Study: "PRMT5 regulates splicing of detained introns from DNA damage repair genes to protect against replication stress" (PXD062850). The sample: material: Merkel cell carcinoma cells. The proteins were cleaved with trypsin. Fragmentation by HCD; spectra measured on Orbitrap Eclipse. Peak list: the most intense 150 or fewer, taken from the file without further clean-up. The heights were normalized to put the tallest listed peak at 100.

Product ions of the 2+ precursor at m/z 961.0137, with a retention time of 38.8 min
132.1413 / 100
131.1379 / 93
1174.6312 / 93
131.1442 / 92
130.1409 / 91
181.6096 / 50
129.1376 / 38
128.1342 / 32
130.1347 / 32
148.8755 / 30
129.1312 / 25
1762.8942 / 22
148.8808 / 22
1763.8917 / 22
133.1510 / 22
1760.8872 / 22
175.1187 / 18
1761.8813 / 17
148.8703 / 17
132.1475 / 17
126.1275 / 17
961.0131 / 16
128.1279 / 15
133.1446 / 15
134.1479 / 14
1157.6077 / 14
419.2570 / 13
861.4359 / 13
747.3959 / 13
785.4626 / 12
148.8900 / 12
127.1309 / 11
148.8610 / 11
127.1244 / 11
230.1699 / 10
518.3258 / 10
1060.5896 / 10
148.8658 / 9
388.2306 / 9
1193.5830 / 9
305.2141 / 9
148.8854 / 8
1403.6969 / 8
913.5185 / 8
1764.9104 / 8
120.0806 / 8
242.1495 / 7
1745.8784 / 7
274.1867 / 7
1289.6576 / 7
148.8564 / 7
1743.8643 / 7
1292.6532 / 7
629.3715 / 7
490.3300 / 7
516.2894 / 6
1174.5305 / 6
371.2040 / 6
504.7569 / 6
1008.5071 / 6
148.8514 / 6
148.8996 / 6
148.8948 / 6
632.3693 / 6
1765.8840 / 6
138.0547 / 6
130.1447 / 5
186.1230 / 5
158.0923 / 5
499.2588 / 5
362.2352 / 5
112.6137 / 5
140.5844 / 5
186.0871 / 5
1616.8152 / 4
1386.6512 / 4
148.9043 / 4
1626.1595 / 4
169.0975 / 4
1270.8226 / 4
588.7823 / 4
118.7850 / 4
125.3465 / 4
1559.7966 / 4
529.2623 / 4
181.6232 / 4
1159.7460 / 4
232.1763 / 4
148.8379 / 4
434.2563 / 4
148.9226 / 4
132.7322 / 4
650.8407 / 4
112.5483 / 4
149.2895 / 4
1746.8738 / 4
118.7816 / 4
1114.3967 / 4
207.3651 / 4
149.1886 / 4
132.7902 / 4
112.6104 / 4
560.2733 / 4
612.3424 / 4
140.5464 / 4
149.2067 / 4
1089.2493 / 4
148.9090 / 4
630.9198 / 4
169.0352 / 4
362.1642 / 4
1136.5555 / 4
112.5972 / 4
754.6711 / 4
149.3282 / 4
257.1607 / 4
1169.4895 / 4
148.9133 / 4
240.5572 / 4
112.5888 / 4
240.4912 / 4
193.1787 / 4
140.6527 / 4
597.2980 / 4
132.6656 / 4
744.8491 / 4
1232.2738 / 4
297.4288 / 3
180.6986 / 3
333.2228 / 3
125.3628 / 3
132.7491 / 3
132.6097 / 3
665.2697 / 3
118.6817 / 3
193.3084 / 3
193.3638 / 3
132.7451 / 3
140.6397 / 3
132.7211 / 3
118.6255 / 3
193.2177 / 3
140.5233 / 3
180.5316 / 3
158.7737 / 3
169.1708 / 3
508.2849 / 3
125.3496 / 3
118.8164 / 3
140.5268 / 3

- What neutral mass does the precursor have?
  M = (m/z − 1.00728) × 2 = 1920.013 Da.

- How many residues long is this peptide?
  Number of residues: 15.

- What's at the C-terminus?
  The residue is arginine (R).

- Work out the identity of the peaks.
  175.1187 y1, 274.1867 y2, 388.2306 y3, 516.2894 y4, 629.3715 y5, 785.4626 y7, 913.5185 y8, 1060.5896 y9, 1174.6312 y10, 1289.6576 y11, 1403.6969 y12, 1559.7966 y14, 362.2352 b1, 419.2570 b2, 518.3258 b3, 632.3693 b4, 747.3959 b5, 861.4359 b6, 1008.5071 b7, 1136.5555 b8, 1193.5830 b9, 1292.6532 b10, 158.0923 y1-17, 257.1607 y2-17, 371.2040 y3-17, 499.2588 y4-17, 612.3424 y5-17, 1157.6077 y10-17, 490.3300 a3, 961.0131 prec^2+, 186.0871 QG internal, 242.1495 LQ internal, 120.0806 imm F, 305.2141 whole tag, 126.1275 reporter, 127.1244 reporter, 127.1309 reporter, 128.1279 reporter, 128.1342 reporter, 129.1312 reporter, 129.1376 reporter, 130.1347 reporter, 130.1409 reporter, 130.1447 reporter, 131.1379 reporter, 131.1442 reporter, 132.1413 reporter, 132.1475 reporter, 133.1446 reporter, 133.1510 reporter, 134.1479 reporter

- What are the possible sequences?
  1. (tmtpro)-GGVNDNFQGVLQNVR (99%)

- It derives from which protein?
  Thrombospondin-1 (THBS1, P07996), residues 202 to 216.

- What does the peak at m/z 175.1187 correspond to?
  m/z: 175.1187 | Ion: y1 | Description: the last residue (R), charge 1+

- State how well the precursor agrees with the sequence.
  By calculation the m/z is 961.0142, which means an error of -0.5 ppm.